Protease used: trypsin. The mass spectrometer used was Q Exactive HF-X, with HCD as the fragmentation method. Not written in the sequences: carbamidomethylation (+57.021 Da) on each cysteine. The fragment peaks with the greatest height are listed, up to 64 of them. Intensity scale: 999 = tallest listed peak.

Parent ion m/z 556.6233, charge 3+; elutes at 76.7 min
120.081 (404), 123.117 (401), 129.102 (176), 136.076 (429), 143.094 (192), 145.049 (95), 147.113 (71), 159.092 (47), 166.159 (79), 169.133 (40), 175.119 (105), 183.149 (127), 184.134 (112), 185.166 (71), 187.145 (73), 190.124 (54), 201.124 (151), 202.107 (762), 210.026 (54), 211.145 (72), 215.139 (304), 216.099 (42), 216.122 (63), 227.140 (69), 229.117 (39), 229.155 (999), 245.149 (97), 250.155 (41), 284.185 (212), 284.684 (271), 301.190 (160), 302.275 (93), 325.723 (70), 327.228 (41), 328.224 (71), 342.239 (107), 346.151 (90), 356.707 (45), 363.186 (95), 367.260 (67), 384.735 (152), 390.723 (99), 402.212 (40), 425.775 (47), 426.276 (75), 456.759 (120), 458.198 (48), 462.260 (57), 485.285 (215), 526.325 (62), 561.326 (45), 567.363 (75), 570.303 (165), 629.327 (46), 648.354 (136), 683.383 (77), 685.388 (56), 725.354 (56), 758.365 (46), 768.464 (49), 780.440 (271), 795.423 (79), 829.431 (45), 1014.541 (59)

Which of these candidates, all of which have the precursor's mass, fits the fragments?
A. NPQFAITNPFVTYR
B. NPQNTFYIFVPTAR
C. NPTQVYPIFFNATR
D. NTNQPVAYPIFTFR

D (NTNQPVAYPIFTFR).

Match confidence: 0.99
Fragment ions: imm(Y) = 136.076; imm(F) = 120.081; y6+ = 780.440; y4+ = 570.303; y1+ = 175.119; y6++ = 390.723; y5+ = 683.383; y8+ = 1014.541; b7+ = 725.354; b4+ = 458.198; b2+ = 216.099